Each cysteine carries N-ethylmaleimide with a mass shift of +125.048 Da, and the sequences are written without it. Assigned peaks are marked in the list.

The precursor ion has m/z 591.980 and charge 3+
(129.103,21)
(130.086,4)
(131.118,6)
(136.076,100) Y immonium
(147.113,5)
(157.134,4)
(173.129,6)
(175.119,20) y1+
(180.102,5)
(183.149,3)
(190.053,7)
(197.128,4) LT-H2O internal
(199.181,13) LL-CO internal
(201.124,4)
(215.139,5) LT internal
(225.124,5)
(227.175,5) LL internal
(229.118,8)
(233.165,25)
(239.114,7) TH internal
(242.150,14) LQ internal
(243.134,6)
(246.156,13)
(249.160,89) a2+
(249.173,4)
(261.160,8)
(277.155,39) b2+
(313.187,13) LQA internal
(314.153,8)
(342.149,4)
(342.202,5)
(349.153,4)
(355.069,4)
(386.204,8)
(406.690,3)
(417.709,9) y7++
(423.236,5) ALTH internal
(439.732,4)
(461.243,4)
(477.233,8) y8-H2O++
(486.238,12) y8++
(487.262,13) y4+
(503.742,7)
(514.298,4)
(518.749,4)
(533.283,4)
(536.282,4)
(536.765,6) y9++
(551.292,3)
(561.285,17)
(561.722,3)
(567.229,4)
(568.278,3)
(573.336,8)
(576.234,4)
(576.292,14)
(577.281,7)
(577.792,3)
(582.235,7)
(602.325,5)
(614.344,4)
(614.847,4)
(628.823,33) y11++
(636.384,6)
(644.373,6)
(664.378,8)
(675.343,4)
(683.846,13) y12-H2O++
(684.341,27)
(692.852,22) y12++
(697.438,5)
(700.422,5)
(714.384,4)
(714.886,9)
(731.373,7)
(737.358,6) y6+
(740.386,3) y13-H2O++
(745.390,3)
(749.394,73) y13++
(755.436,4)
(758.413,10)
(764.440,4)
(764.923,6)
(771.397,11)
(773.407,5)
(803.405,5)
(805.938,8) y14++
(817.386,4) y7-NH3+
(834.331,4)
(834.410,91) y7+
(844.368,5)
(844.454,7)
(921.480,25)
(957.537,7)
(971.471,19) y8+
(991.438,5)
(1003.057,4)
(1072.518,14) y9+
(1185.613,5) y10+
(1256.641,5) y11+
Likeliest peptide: YLLQALTHPSYPTNR (confident, 99%)
Molecular formula: C81H124N22O23
Calculated monoisotopic mass: 1772.9210 Da
Intensity explained: 58%
Bonds covered: 11 of 14

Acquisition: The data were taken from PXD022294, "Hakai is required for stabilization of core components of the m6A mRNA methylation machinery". The sample was obtained from Drosophila melanogaster. Recorded for this sample: strain: S2R+; material: cells; genotype: control knockdown (lacZ dsRNA). The digesting enzyme was trypsin. Tandem mass spectra were obtained on Q Exactive Plus by means of HCD fragmentation.